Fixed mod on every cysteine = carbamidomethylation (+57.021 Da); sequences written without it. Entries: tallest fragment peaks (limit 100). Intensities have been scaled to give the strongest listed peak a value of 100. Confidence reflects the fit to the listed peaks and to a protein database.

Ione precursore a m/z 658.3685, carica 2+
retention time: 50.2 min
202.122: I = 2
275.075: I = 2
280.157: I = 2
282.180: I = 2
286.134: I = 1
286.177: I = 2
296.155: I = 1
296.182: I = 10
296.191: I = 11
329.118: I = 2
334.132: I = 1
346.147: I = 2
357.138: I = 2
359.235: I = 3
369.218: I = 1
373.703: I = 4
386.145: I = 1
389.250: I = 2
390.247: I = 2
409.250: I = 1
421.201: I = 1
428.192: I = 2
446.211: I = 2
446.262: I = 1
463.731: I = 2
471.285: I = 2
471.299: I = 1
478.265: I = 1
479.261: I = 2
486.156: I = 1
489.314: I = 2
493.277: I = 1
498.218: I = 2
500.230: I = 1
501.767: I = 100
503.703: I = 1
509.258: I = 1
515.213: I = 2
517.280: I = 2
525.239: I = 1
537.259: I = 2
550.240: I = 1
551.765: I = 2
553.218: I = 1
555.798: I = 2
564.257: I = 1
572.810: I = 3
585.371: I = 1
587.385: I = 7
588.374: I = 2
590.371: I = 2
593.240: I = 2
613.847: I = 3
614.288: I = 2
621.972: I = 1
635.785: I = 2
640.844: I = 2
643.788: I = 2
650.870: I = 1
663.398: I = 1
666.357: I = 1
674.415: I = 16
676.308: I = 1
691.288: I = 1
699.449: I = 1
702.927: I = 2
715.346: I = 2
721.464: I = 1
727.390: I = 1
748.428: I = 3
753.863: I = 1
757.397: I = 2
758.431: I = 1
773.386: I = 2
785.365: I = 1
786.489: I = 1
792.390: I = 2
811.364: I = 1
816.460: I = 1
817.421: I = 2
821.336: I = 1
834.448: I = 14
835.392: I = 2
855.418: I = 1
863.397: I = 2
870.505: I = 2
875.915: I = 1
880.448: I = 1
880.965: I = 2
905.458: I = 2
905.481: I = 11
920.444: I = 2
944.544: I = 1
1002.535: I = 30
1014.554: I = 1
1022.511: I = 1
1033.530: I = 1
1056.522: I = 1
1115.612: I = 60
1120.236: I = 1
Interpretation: VTLPACSVVTLR
Estimated probability: 99%
Modifications: only the fixed ones | Elemental formula: C57H102N16O17S | Monoisotopic mass: 1314.7330 Da | Mass error: -8.0 ppm | Matched intensity: 63% | Observed mass: 1314.722 Da | Order not shown by the fragments: V1-T2, T10-R12
Ion assignments: y3 +TLR = 389.250 | y5 +VV = 587.385 | y6 +S = 674.415 | y7 +C = 834.448 | y8 +A = 905.481 | y9 +P = 1002.535 | y9++ = 501.767 | y10 +L = 1115.612 | y4-NH3 = 471.285 | y7-NH3 = 817.421 | b3-H2O = 296.191 | int LPA = 282.180 | int SVV = 286.177 | int PACSVV = 614.288

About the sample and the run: Cleaved with trypsin.